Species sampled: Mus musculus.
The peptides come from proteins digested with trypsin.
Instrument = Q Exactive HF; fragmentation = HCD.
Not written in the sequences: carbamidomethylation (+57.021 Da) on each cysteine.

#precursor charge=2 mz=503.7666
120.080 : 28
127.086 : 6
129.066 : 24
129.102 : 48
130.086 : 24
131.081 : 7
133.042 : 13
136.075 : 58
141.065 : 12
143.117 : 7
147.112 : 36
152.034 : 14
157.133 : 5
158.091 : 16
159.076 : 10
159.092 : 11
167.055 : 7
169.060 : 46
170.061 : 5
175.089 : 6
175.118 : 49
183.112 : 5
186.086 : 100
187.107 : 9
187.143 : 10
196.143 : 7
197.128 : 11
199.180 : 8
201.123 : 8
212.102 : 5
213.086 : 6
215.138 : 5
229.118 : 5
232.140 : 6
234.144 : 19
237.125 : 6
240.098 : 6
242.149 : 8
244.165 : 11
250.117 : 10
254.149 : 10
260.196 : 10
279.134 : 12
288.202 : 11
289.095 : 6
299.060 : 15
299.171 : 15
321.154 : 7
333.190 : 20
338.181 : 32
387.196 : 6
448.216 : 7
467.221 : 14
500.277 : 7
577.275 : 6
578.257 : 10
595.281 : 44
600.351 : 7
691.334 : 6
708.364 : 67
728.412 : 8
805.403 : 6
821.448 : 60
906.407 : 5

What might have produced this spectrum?
GQILQEYR
Confidence: 0.99

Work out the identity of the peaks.
186.086: b2, 708.364: y5, 821.448: y6, 136.075: imm. Y, 175.118: y1, 169.060: b2-NH3, 595.281: y4, 338.181: y2, 158.091: a2, 299.171: b3, 467.221: y3, 578.257: y4-NH3, 242.149: internal QI, 321.154: y2-NH3, 577.275: y4-H2O, 691.334: y5-NH3, 170.061: b2-NH3+i

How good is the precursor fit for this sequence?
The calculated value is m/z 503.7694, and the resulting error is -5.7 ppm.

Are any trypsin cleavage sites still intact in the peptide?
None were missed.

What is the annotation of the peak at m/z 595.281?
Peak m/z 595.281 -> y4: the last 4 residues (QEYR), charge 1+.

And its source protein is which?
RNA polymerase II elongation factor ELL (Ell, O08856), residues 553 to 560.